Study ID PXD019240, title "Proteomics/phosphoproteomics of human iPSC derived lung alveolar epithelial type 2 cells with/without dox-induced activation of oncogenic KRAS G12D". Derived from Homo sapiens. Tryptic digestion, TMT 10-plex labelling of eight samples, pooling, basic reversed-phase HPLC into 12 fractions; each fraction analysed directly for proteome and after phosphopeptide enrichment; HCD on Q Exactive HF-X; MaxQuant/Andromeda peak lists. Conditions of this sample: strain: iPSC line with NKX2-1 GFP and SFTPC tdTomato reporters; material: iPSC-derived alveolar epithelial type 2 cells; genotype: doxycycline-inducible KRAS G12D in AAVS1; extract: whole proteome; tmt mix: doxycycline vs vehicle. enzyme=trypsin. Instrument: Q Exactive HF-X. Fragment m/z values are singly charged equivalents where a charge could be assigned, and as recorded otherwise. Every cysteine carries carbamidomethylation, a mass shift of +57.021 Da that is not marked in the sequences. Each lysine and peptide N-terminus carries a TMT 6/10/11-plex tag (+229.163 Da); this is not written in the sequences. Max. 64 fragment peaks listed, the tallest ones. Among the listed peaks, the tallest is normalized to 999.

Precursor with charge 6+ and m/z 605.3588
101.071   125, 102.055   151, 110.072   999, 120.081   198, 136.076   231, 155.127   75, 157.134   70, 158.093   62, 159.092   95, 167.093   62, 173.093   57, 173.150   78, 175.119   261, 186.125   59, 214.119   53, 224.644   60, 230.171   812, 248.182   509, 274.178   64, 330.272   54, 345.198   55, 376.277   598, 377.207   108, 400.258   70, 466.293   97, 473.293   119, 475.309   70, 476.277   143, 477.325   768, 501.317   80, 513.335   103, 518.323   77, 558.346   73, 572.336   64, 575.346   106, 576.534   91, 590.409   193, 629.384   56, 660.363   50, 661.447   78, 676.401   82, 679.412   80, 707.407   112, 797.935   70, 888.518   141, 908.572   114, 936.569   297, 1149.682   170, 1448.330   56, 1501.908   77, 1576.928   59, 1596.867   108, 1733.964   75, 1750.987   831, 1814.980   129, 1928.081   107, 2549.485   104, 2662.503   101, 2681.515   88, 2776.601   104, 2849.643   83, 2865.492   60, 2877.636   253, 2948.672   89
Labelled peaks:
376.277: y1 +K
477.325: y2 +T
590.409: y3 +I
661.447: y4 +A
345.198: b1 +D
400.258: b3++ +KP
936.569: b4 +H
518.323: b5++ +V
1149.682: b6 +N
575.346: b6++
1576.928: b11
1928.081: b14 +HVD
2681.515: b19
1448.330: b21++ +LT
2776.601: b20-H2O
2877.636: b21-H2O
2948.672: b22-H2O
908.572: a4
173.093: TA internal
186.125: VN-CO internal
214.119: VN internal
110.072: Imm-H
230.171: whole tag
Peptide call: DKPHVNVGTIGHVDHGKTTLTAAITK - 99%
Explained intensity: 50%; Bond coverage: 13 of 25; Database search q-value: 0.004; From protein: Elongation factor Tu, mitochondrial (TUFM, P49411); Protein's organism: Homo sapiens; Measured neutral mass: 3626.109 Da; Order taken from the database: K2-P3, V7-G11, H12-D14, H15-T19, L20-T21